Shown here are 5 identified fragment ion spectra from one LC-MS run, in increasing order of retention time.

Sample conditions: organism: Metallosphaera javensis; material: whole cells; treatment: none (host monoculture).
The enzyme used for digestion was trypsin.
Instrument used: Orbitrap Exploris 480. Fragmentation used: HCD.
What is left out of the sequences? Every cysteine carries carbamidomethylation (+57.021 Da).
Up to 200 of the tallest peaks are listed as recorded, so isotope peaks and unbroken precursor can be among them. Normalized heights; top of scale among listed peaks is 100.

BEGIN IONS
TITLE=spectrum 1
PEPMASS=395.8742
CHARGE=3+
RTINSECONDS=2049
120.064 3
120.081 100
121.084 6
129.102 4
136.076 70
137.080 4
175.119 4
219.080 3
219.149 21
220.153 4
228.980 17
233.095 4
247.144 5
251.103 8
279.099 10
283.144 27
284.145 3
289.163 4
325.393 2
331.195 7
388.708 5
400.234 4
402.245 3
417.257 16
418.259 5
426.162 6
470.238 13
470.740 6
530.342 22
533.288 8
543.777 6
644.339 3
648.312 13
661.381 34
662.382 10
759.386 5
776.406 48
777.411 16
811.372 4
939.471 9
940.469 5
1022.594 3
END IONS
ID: VFYDMINRK - 0.99
Modifications: none
Theoretical neutral mass: 1184.6012 Da
Precursor error: -0.4 ppm
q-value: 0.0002
Marked peaks: {"120.081": "imm(F)", "121.084": "imm(F) isotope", "129.102": "y(1)-H2O", "136.076": "imm(Y)", "137.080": "imm(Y) isotope", "219.149": "a(2)", "220.153": "a(2) isotope", "247.144": "b(2)", "251.103": "int(YD-CO)", "279.099": "int(YD)", "331.195": "y(5) 2+", "388.708": "y(6) 2+", "400.234": "y(3)-NH3", "417.257": "y(3)", "418.259": "y(3) isotope", "470.238": "y(7) 2+", "470.740": "y(7) 2+ isotope", "530.342": "y(4)", "543.777": "y(8) 2+", "661.381": "y(5)", "662.382": "y(5) isotope", "759.386": "y(6)-NH3", "776.406": "y(6)", "777.411": "y(6) isotope", "939.471": "y(7)", "940.469": "y(7) isotope"}

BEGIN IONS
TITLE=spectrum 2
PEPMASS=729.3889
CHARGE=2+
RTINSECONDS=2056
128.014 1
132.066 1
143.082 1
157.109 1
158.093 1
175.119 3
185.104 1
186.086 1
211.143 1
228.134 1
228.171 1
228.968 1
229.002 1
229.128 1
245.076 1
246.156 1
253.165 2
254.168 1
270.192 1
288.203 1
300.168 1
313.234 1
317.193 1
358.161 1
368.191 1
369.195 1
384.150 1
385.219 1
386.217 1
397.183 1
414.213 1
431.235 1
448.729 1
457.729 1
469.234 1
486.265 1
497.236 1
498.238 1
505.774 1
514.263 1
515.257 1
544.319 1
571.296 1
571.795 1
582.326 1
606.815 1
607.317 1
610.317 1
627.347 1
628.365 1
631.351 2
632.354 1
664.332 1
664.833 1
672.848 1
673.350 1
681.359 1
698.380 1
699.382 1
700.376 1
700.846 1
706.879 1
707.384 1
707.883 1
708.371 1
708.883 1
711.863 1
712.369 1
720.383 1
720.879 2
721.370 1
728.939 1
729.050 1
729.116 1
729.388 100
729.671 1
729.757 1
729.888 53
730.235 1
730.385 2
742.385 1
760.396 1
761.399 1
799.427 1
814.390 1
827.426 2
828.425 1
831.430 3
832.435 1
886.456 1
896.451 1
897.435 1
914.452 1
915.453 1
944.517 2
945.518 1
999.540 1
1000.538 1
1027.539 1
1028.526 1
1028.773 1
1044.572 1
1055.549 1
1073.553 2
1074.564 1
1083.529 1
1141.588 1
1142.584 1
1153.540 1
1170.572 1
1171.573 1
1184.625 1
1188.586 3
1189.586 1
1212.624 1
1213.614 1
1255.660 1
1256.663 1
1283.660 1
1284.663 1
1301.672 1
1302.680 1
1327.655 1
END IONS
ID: LRDEIAESLNAAR - 0.99
Modifications: none
Theoretical neutral mass: 1456.7634 Da
Precursor error: -0.1 ppm
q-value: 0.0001
Marked peaks: {"143.082": "int(AA)", "157.109": "y(1)-H2O", "158.093": "y(1)-NH3", "175.119": "y(1)", "186.086": "int(NA)", "228.134": "int(LN)", "229.128": "y(2)-NH3", "245.076": "int(DE)", "246.156": "y(2)", "253.165": "b(2)-NH3", "254.168": "b(2)-NH3 isotope", "270.192": "b(2)", "300.168": "y(3)-NH3", "317.193": "y(3)", "358.161": "int(DEI)", "368.191": "b(3)-NH3", "369.195": "b(3)-NH3 isotope", "385.219": "b(3)", "414.213": "b(7) 2+", "431.235": "y(4)", "448.729": "b(8)-H2O 2+", "457.729": "b(8) 2+", "486.265": "a(4)", "497.236": "b(4)-NH3", "498.238": "b(4)-NH3 isotope", "514.263": "b(4)", "544.319": "y(5)", "571.296": "b(10) 2+", "571.795": "b(10) 2+ isotope", "606.815": "b(11) 2+", "607.317": "b(11) 2+ isotope", "610.317": "b(5)-NH3", "627.347": "b(5)", "631.351": "y(6)", "632.354": "y(6) isotope", "664.332": "y(12)-NH3 2+", "664.833": "y(12)-NH3 2+ isotope", "672.848": "y(12) 2+", "673.350": "y(12) 2+ isotope", "681.359": "b(6)-NH3", "698.380": "b(6)", "699.382": "b(6) isotope", "720.383": "precursor-H2O 2+", "720.879": "precursor-NH3 2+", "729.388": "precursor 2+", "729.888": "precursor 2+ isotope", "730.385": "precursor 2+ 2nd isotope", "742.385": "y(7)-H2O", "760.396": "y(7)", "761.399": "y(7) isotope", "799.427": "a(7)", "827.426": "b(7)", "828.425": "b(7) isotope", "831.430": "y(8)", "832.435": "y(8) isotope", "896.451": "b(8)-H2O", "897.435": "b(8)-NH3", "914.452": "b(8)", "915.453": "b(8) isotope", "944.517": "y(9)", "945.518": "y(9) isotope", "999.540": "a(9)", "1000.538": "a(9) isotope", "1027.539": "b(9)", "1055.549": "y(10)-H2O", "1073.553": "y(10)", "1074.564": "y(10) isotope", "1141.588": "b(10)", "1142.584": "b(10) isotope", "1170.572": "y(11)-H2O", "1171.573": "y(11)-H2O isotope", "1184.625": "a(11)", "1188.586": "y(11)", "1189.586": "y(11) isotope", "1212.624": "b(11)", "1255.660": "a(12)", "1256.663": "a(12) isotope", "1283.660": "b(12)", "1284.663": "b(12) isotope", "1327.655": "y(12)-NH3"}

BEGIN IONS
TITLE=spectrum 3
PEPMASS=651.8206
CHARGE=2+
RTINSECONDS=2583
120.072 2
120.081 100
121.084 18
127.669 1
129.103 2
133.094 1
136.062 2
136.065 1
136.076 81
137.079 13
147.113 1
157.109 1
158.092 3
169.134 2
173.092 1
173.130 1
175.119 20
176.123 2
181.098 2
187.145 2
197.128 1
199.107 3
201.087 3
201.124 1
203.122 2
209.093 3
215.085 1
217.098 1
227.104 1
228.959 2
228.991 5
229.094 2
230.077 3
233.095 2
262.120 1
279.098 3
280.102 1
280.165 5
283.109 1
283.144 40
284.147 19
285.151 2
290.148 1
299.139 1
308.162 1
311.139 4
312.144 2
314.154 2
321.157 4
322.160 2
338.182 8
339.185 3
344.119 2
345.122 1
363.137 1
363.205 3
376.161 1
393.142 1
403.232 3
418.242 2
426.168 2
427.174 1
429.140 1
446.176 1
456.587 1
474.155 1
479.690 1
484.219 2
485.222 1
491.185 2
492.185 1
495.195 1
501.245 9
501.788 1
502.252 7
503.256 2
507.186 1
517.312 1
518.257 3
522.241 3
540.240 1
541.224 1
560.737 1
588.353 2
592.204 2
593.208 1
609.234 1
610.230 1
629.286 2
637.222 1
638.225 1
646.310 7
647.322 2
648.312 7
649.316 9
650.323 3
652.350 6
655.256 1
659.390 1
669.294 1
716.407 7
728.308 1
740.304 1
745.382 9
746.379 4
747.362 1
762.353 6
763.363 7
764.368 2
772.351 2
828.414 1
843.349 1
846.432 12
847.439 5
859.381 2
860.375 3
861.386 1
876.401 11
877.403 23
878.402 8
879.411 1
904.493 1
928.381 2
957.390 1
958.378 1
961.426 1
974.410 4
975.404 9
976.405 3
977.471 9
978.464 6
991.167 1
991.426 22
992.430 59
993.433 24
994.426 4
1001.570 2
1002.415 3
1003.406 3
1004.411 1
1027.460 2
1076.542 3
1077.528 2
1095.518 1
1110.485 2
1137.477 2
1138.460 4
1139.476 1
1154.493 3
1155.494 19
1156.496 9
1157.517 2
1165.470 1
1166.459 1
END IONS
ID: EPVMTVQDLDR - 0.90
Modifications: none
Theoretical neutral mass: 1301.6286 Da
Precursor error: -1.5 ppm
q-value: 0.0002
Marked peaks: {"157.109": "y(1)-H2O", "158.092": "y(1)-NH3", "175.119": "y(1)", "176.123": "y(1) isotope", "199.107": "a(2)", "209.093": "b(2)-H2O", "227.104": "b(2)", "290.148": "y(2)", "308.162": "b(3)-H2O", "403.232": "y(3)", "518.257": "y(4)", "629.286": "y(5)-NH3", "646.310": "y(5)", "745.382": "y(6)", "746.379": "y(6) isotope", "828.414": "y(7)-H2O", "846.432": "y(7)", "847.439": "y(7) isotope", "977.471": "y(8)", "1076.542": "y(9)"}
Further peaks fit a co-eluting peptide: FYDNNFYYR, charge 2, m/z 651.28; its peaks: b(2) 311.139, y(2) 338.182, b(3) 426.168, y(3) 501.245, y(4) 648.312, y(5) 762.353, y(6) 876.401, y(7) 991.426, y(8) 1154.493

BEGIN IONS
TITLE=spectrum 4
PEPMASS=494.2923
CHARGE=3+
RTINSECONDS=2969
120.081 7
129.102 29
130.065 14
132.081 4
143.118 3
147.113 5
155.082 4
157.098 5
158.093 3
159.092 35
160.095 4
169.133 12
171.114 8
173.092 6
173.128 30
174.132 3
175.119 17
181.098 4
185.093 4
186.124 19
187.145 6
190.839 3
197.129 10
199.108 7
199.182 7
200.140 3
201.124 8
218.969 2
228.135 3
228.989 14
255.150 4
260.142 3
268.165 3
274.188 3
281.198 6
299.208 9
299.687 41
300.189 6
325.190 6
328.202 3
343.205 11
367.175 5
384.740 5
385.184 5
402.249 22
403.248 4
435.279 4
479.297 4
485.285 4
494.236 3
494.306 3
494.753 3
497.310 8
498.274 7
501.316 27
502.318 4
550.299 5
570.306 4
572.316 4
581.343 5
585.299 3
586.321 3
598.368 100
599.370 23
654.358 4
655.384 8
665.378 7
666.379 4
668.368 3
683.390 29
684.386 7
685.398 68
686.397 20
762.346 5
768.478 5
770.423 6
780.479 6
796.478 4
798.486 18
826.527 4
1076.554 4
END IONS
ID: GKLPTWLSPVQVR - 0.99
Modifications: none
Theoretical neutral mass: 1479.8562 Da
Precursor error: -0.8 ppm
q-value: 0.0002
Marked peaks: {"157.098": "int(SP-CO)", "158.093": "y(1)-NH3", "159.092": "imm(W)", "160.095": "imm(W) isotope", "169.133": "int(PV-CO)", "171.114": "int(PT-CO)", "173.128": "int(LS-CO)", "174.132": "int(LS-CO) isotope", "175.119": "y(1)", "181.098": "int(PT-H2O)", "185.093": "int(SP)", "186.124": "b(2)", "197.129": "int(PV)", "199.108": "int(PT)", "200.140": "int(VQ-CO)", "201.124": "int(LS)", "228.135": "int(VQ)", "274.188": "y(2)", "281.198": "b(3)-H2O", "299.208": "b(3)", "299.687": "y(5) 2+", "300.189": "y(5) 2+ isotope", "325.190": "int(PVQ)", "343.205": "y(6) 2+", "402.249": "y(3)", "479.297": "b(5)-H2O", "497.310": "b(5)", "498.274": "int(LPTW)", "501.316": "y(4)", "502.318": "y(4) isotope", "581.343": "y(5)-NH3", "598.368": "y(5)", "599.370": "y(5) isotope", "665.378": "b(6)-H2O", "666.379": "b(6)-H2O isotope", "668.368": "y(6)-NH3", "683.390": "b(6)", "685.398": "y(6)", "686.397": "y(6) isotope", "768.478": "a(7)", "780.479": "y(7)-H2O", "796.478": "b(7)", "798.486": "y(7)"}

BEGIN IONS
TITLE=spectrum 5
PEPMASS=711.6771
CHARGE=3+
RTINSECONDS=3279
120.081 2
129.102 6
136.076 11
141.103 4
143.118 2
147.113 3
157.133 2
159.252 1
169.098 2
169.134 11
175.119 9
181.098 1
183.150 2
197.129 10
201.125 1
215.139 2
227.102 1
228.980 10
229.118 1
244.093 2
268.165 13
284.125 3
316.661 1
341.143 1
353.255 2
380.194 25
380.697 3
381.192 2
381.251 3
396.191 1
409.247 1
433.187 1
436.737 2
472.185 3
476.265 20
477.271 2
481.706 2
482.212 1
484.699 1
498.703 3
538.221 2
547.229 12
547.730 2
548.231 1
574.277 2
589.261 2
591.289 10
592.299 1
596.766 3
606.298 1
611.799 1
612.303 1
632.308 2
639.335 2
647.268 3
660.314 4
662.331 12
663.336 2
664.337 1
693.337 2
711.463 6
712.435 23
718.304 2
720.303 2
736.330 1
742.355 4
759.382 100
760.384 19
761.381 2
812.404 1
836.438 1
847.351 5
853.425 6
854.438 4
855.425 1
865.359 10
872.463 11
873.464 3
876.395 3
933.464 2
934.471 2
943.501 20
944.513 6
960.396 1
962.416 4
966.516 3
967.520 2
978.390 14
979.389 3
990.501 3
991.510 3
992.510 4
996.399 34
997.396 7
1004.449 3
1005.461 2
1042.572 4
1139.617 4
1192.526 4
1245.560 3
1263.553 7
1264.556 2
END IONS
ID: RM[Oxidation]ENITDQYIDVTEYVK - 0.90
Modifications: oxidation on M2
Theoretical neutral mass: 2132.0096 Da
Precursor error: -0.1 ppm
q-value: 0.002
Marked peaks: {"129.102": "y(1)-H2O", "136.076": "imm(Y)", "147.113": "y(1)", "409.247": "y(3)", "433.187": "b(3)", "547.229": "b(4)", "548.231": "b(4) isotope", "639.335": "y(5)", "660.314": "b(5)", "853.425": "y(7)", "876.395": "b(7)", "966.516": "y(8)", "967.520": "y(8) isotope", "1004.449": "b(8)", "1005.461": "b(8) isotope"}
Further peaks fit a co-eluting peptide: EGYKEEEMPVALPADGMIR, charge 3, m/z 712.34; its peaks: y(1) 175.119, y(4) 476.265, y(5) 591.289, y(6) 662.331, y(7) 759.382, b(7) 865.359, y(8) 872.463, y(9) 943.501, b(8) 996.399, y(10) 1042.572, b(10) 1192.526, b(11) 1263.553